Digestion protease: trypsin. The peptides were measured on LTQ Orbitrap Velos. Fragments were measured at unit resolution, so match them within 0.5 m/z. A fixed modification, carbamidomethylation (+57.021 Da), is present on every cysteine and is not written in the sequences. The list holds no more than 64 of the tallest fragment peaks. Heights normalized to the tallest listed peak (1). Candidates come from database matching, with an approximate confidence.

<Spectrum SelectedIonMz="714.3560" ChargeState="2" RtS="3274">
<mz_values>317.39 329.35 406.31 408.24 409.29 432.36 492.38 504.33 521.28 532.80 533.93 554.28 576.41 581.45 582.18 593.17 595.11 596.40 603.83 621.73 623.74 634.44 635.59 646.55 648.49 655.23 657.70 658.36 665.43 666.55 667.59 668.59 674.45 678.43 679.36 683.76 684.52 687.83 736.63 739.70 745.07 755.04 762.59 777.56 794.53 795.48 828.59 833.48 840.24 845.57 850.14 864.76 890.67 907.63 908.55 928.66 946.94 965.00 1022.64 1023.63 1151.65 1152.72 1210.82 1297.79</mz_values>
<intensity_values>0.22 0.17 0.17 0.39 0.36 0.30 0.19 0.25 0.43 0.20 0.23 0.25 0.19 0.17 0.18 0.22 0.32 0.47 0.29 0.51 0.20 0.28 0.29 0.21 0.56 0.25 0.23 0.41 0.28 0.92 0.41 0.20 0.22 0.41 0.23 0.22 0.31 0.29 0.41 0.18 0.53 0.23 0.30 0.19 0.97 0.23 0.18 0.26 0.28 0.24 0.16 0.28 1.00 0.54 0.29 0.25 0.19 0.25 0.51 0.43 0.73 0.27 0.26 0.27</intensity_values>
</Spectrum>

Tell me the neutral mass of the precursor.
Computed: 1426.697 Da. Method: (m/z − 1.00728) × 2.

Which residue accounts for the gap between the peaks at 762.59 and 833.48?
With a residue mass of 71.04, alanine (A) matches the gap of 70.89.

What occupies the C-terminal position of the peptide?
Lysine (K)

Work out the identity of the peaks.
y3 = 317.39, b3 = 406.31, y4 = 432.36, b4 = 521.28, y10^2 = 576.41, b5 = 634.44, y6 = 666.55, y6 isotope = 667.59, b6 = 762.59, y7 = 794.53, y7 isotope = 795.48, b7 = 833.48, y8 = 907.63, y8 isotope = 908.55, y9 = 1022.64, y10 = 1151.65, y10 isotope = 1152.72, b10 = 1210.82

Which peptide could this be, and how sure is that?
IYEDIQAYDVAK (confidence 99%)